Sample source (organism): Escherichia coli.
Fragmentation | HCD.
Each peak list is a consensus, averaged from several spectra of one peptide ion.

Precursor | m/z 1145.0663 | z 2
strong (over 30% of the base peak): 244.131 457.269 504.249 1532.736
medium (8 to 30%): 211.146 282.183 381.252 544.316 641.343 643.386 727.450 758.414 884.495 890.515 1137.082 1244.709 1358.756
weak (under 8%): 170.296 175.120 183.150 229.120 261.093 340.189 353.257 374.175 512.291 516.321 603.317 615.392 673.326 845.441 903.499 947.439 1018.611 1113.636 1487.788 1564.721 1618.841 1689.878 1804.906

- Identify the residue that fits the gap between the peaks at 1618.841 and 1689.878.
  The gap equals 71.037 and corresponds to alanine (A), which has a residue mass of 71.037.

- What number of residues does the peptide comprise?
  Its length is 19 residues.

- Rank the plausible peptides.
  - E(-18.01)M(+15.99)LLDAMENPEKYPQLTIR - near certain

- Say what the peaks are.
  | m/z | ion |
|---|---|
| 175.120 | y1 |
| 727.450 | y6 |
| 845.441 | y14(2+) |
| 890.515 | y7 |
| 1018.611 | y8 |
| 1244.709 | y10 |
| 1358.756 | y11 |
| 1487.788 | y12 |
| 1618.841 | y13 |
| 1689.878 | y14 |
| 1804.906 | y15 |

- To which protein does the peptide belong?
  Formate acetyltransferase 1 (pflB, P09373), residues 714 to 732.

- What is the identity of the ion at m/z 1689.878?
  What appears at m/z 1689.878 is y14, namely the last 14 residues (AMENPEKYPQLTIR), charge 1+.

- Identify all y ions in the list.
  y1, y6, y7, y8, y10, y11, y12, y13, y14 and y15.